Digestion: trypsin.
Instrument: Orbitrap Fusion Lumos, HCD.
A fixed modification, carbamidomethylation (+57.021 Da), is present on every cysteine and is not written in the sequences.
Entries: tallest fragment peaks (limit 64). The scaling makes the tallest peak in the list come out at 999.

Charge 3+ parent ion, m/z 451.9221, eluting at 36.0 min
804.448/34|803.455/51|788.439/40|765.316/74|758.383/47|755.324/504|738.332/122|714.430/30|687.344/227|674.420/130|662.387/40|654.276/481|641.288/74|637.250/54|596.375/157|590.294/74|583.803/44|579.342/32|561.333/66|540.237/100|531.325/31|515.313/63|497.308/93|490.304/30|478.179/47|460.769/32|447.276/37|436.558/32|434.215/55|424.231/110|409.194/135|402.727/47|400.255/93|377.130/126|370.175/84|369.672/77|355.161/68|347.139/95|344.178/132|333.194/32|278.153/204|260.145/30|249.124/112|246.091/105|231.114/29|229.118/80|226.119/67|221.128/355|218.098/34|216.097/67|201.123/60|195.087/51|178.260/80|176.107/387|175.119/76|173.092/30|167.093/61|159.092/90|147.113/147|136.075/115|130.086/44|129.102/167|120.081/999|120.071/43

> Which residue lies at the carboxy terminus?
Lysine (K)

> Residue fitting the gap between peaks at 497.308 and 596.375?
Gap: 99.067 | Match: valine (V) | Residue mass: 99.068

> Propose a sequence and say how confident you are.
  KLTGPVAPQEWK (99%)

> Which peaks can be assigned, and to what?
y1 147.113
y2 333.194
y4 590.294
y5 687.344
y5++ 344.178
y6 758.383
b4 400.255
b5 497.308
b6 596.375
y1-H2O 129.102
y1-NH3 130.086
b6-NH3 579.342
imm. W 159.092
Likely interfering peptide: FTNMMMK/2 at m/z 451.70, with b2 249.124, y2 278.153, y3 409.194, y4 540.237, y5 654.276, y6 755.324